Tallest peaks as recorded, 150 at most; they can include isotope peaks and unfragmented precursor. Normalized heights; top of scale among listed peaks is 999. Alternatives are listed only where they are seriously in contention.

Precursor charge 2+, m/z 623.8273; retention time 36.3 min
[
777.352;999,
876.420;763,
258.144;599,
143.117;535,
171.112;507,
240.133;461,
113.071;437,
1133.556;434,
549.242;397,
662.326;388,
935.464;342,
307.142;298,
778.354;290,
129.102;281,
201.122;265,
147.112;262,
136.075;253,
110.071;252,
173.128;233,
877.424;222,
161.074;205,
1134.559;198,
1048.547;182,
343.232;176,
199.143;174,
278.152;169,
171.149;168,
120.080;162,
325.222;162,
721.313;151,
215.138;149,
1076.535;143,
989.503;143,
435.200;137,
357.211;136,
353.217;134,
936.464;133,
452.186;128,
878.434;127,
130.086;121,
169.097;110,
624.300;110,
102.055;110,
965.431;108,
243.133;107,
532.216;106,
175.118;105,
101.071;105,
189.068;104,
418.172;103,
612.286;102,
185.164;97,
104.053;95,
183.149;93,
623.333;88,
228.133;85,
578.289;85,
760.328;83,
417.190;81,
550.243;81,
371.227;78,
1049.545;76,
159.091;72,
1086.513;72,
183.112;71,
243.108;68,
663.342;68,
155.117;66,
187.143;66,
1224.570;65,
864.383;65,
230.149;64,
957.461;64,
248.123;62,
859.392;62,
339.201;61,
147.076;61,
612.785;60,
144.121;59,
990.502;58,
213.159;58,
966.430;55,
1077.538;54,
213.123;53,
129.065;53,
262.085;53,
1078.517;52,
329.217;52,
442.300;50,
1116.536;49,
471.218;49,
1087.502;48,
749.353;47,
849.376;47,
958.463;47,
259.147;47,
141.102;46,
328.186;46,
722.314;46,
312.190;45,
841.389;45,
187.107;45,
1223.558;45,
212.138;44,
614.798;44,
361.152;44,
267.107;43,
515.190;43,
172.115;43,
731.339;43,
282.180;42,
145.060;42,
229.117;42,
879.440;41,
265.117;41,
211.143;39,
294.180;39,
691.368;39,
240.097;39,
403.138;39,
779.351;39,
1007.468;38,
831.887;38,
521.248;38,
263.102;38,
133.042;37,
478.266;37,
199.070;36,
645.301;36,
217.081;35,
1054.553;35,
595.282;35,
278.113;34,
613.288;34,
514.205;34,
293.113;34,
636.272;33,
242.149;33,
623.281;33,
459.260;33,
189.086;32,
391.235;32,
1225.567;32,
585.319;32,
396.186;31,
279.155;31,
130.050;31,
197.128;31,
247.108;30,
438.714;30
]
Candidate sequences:
* IGSLVDINQC(cam)K	99%
Modifications: carbamidomethylation on C10
Precursor error: +1.1 ppm
Backbone bonds with an ion: 10 of 10
Protein: Protein mago nashi homolog (LOC116287757, A0A6P8H409)
Residues whose order the peaks leave open: none
Peak identities: y1 +K (147.112) | y2 +C(cam) (307.142) | y3 +Q (435.200) | y4 +N (549.242) | y5 +I (662.326) | y6 +D (777.352) | y7 +V (876.420) | y7++ (438.714) | y8 +L (989.503) | y9 +S (1076.535) | y10 +G (1133.556) | b2 +IG (171.112) | b3 +S (258.144) | b4 +L (371.227) | b6 +VD (585.319) | y1-H2O (129.102) | y1-NH3 (130.086) | y3-H2O (417.190) | y3-NH3 (418.172) | y4-NH3 (532.216) | y5-NH3 (645.301) | y6-NH3 (760.328) | y7-NH3 (859.392) | y10-NH3 (1116.536) | b3-H2O (240.133) | b4-H2O (353.217) | a2 (143.117) | a3 (230.149) | a4 (343.232) | int. GS (145.060) | int. SL-CO (173.128) | int. SL-H2O (183.112) | int. LV-CO (185.164) | int. SL (201.122) | int. LV (213.159) | int. IN (228.133) | int. DI (229.117) | int. NQ (243.108) | int. LVD (328.186) | int. GSLV (357.211) | int. NQC(cam) (403.138) | int. DINQ (471.218) | immonium Q (101.071) | immonium C(cam) (133.042) | a2 M+1 (144.121) | b2 M+1 (172.115) | b3 M+1 (259.147) | y4 M+1 (550.243) | y6 M+1 (778.354) | y6 M+2 (779.351) | y7 M+1 (877.424) | y7 M+2 (878.434) | y7 M+3 (879.440) | y8 M+1 (990.502) | y9 M+1 (1077.538) | y10 M+1 (1134.559)

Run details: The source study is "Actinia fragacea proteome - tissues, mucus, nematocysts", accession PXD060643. Source organism: Actinia fragacea. Recorded for this sample: extract: SDT buffer protein extract, trypsin digest. Proteins were subjected to digestion with trypsin. The mass spectrometer used for acquisition was Q Exactive HF.